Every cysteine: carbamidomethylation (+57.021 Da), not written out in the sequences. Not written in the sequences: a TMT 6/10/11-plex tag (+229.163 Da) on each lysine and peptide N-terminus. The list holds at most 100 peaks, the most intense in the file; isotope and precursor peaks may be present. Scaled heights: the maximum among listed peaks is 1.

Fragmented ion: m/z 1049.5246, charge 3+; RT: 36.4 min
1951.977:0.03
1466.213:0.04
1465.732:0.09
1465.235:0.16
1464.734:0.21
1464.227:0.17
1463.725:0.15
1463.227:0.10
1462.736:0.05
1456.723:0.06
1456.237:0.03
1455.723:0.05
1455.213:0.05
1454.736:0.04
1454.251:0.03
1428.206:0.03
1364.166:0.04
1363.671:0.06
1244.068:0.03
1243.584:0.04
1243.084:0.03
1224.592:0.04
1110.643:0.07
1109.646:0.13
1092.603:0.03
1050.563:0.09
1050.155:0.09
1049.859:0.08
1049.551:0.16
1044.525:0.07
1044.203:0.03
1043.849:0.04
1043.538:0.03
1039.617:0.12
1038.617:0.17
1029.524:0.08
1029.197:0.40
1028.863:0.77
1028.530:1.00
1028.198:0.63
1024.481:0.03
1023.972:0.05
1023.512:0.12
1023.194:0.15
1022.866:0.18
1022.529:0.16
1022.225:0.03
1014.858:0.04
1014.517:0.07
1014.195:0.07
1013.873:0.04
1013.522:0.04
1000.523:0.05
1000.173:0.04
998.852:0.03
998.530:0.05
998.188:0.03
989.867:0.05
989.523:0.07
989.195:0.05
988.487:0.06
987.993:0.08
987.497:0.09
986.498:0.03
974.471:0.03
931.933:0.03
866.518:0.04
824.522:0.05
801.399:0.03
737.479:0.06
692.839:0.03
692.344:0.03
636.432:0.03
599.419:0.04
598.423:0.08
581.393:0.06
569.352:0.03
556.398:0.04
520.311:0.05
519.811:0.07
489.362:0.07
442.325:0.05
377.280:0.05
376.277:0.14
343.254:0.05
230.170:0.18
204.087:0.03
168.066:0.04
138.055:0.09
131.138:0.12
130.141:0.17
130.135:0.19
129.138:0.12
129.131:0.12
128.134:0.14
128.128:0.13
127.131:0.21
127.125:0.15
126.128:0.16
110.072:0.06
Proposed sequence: LVRPEVDVM(+15.99)CTAFHDNEETFLK and a sodium ion in place of a proton (+21.982 Da), position not fixed by the fragments
Confidence in the match: 0.90
Next best: none
Taxon: Homo sapiens
Peak assignments: 110.072 is Imm-H, 126.128 is tag reporter, 127.125 is tag reporter, 127.131 is tag reporter, 128.128 is tag reporter, 128.134 is tag reporter, 129.131 is tag reporter, 129.138 is tag reporter, 130.135 is tag reporter, 130.141 is tag reporter, 131.138 is tag reporter, 230.170 is intact tag, 343.254 is b(1), 376.277 is y(1), 377.280 is y(1) 13C, 442.325 is b(2), 489.362 is y(2), 519.811 is b(7)++, 520.311 is b(7)++ 13C, 569.352 is b(8)++, 581.393 is b(3)-NH3, 598.423 is b(3), 636.432 is y(3), 692.344 is y(9)++, 737.479 is y(4), 801.399 is y(11)++, 824.522 is b(5), 866.518 is y(5), 931.933 is y(13)++, 1000.523 is y(6)-NH3, 1028.198 is p-CH4SO+++, 1028.530 is p-CH4SO+++ 13C, 1028.863 is p-CH4SO+++ 13C2, 1029.197 is p-CH4SO+++ 13C3, 1038.617 is b(7), 1039.617 is b(7) 13C, 1043.538 is p-H2O+++, 1043.849 is p-NH3+++

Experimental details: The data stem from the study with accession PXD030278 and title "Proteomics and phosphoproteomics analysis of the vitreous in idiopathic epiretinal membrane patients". Derived from Homo sapiens. Experimental condition: material: vitreous humor. Protease: trypsin. The fragmentation method was HCD, and the measurements were made on Orbitrap Exploris 480.